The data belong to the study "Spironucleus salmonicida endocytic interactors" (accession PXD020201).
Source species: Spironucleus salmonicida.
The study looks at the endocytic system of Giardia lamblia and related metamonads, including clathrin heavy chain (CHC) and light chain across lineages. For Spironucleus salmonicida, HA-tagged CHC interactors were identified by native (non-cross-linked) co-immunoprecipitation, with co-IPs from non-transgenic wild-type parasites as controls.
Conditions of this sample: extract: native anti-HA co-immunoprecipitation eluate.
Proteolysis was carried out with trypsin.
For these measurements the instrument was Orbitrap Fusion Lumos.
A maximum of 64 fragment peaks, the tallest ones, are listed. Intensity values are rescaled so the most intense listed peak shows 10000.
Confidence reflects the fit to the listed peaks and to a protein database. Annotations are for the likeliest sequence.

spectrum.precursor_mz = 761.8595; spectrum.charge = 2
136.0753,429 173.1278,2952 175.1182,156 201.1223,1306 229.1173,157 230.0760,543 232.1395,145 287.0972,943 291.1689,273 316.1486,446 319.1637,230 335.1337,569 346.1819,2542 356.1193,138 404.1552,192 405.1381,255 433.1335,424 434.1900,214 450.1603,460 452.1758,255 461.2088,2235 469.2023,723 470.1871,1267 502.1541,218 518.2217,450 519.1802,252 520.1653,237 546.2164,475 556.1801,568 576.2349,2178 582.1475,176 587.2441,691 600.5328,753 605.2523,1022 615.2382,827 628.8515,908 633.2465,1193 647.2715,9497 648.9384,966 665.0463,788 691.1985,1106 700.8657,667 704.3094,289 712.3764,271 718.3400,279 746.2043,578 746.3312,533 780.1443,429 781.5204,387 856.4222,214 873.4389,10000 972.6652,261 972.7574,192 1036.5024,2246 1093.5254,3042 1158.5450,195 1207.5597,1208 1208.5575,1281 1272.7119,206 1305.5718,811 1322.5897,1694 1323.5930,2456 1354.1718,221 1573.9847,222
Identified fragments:
ion	m/z
y1 +R	175.1182
y2 +G	232.1395
y3 +N	346.1819
y4 +D	461.2088
y5 +D	576.2349
y6 +A	647.2715
y8 +LI	873.4389
y9 +Y	1036.5024
y10 +G	1093.5254
y11 +N	1207.5597
y12 +D	1322.5897
y13^2+ +I	718.3400
b2 +SI	201.1223
b3 +D	316.1486
y12-17	1305.5718
b5-18	469.2023
b5-17	470.1871
b6-17	633.2465
b7-17	746.3312
a2	173.1278
internal ID	229.1173
internal DN	230.0760
internal DNG	287.0972
internal NGY	335.1337
internal DNGY	450.1603
Imm-Y	136.0753
y11 isotope	1208.5575
y12 isotope	1323.5930
Leading candidate: SIDNGYLIADDNGR
P(correct): 99%
Monoisotopic mass: 1521.7059 Da | Intensity explained: 77% | Bonds covered: 12 of 13 | Source protein: Protein kinase domain-containing protein (SS50377_18364, V6LC62) | Protein's organism: Spironucleus salmonicida | Measured neutral mass: 1521.704 Da